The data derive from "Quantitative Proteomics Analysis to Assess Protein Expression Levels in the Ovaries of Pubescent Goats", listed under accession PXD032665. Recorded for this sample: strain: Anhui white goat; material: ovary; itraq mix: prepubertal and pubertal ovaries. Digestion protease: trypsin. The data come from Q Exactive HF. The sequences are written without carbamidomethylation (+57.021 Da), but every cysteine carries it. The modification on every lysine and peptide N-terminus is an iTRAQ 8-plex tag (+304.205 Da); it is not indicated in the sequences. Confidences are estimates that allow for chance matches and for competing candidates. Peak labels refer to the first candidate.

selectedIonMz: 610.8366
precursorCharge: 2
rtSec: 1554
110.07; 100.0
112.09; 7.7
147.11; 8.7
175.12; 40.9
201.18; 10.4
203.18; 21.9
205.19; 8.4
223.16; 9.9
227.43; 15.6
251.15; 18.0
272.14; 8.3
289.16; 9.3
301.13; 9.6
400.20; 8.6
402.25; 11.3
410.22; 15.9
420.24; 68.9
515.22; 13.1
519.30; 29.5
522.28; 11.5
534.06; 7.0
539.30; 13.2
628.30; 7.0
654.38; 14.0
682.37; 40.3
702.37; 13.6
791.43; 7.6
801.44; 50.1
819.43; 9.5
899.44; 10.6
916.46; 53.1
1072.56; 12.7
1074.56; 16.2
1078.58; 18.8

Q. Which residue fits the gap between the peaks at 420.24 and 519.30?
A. The gap equals 99.06 and corresponds to valine (V), which has a residue mass of 99.07.

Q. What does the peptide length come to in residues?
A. It has 7 residues.

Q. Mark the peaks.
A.
175.12 → y1
289.16 → y2
402.25 → y3
539.30 → y4
702.37 → y5
801.44 → y6
420.24 → b1
519.30 → b2
682.37 → b3
819.43 → b4
410.22 → b4++
272.14 → y2-NH3
522.28 → y4-NH3
654.38 → a3
791.43 → a4
223.16 → int. HL-CO
251.15 → int. HL
301.13 → int. YH
400.20 → int. VYH
110.07 → Imm-H
112.09 → Imm-R-NH3

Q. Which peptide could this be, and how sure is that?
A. DVYHLNR
Probability: 0.99